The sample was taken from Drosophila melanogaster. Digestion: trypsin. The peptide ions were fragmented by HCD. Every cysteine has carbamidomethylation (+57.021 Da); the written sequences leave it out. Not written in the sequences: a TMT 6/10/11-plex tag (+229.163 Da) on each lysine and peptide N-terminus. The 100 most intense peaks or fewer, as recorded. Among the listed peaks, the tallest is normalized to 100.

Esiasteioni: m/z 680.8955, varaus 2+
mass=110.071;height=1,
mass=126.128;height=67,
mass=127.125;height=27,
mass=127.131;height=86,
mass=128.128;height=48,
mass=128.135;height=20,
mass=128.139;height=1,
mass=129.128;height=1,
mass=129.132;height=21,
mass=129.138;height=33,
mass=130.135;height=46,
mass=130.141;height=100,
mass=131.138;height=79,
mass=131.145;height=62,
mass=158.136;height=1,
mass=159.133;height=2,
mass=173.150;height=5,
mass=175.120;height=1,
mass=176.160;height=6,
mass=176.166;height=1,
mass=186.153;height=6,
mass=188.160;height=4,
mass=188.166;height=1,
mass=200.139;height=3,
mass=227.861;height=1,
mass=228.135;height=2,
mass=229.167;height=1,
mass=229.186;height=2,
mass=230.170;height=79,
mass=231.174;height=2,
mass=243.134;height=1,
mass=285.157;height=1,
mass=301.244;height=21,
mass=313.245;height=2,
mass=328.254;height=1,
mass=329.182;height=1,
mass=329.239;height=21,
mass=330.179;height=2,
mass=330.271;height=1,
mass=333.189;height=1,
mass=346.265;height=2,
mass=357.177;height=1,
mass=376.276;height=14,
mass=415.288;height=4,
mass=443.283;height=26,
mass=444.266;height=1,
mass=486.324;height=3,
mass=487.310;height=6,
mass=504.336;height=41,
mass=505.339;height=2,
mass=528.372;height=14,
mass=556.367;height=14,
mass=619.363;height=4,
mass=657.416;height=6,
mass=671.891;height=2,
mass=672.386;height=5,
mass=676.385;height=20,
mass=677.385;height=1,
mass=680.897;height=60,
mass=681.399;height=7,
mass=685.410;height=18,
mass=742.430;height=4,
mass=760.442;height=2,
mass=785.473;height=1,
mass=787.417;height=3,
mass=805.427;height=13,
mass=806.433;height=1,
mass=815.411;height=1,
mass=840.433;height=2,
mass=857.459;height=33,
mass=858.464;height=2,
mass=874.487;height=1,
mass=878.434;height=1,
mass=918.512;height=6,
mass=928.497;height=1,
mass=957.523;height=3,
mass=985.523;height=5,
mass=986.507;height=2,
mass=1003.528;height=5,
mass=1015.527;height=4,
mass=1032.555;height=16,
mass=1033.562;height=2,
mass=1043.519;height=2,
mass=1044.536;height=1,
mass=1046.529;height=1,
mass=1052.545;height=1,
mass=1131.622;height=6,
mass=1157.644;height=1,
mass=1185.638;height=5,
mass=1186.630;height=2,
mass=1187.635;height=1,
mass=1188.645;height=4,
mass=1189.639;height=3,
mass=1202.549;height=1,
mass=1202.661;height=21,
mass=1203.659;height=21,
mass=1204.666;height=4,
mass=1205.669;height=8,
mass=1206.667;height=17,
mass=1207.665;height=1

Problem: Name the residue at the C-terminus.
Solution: K, lysine.

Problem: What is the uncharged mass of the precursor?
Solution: 1359.776 Da; that is (m/z − 1.00728) times 2.

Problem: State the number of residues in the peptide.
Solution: 8 residues long.

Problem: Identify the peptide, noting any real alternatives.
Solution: VNLEGDQK (0.99)

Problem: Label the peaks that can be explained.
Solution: tag reporter (126.128) | tag reporter (127.125) | tag reporter (127.131) | tag reporter (128.128) | tag reporter (128.135) | tag reporter (128.139) | tag reporter (129.128) | tag reporter (129.132) | tag reporter (129.138) | tag reporter (130.135) | tag reporter (130.141) | tag reporter (131.138) | tag reporter (131.145) | NL-CO internal (200.139) | NL internal (228.135) | tag ion (230.170) | tag ion M+1 (231.174) | LE internal (243.134) | a(1) (301.244) | b(1) (329.239) | y(4)-NH3(2+) (330.179) | NLE internal (357.177) | y(1) (376.276) | a(2) (415.288) | b(2) (443.283) | y(2)-H2O (486.324) | y(2)-NH3 (487.310) | y(2) (504.336) | y(2) M+1 (505.339) | a(3) (528.372) | b(3) (556.367) | y(3) (619.363) | a(4) (657.416) | prec-H2O(2+) (671.891) | prec-NH3(2+) (672.386) | y(4) (676.385) | y(4) M+1 (677.385) | prec(2+) (680.897) | prec(2+) M+1 (681.399) | b(4) (685.410) | b(5) (742.430) | y(5)-H2O (787.417) | y(5) (805.427) | y(5) M+1 (806.433) | b(6)-NH3 (840.433) | b(6) (857.459) | b(6) M+1 (858.464) | y(6) (918.512) | a(7) (957.523) | b(7) (985.523) | y(7)-NH3 (1015.527) | y(7) (1032.555) | y(7) M+1 (1033.562)

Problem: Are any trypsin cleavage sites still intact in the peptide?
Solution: No, none.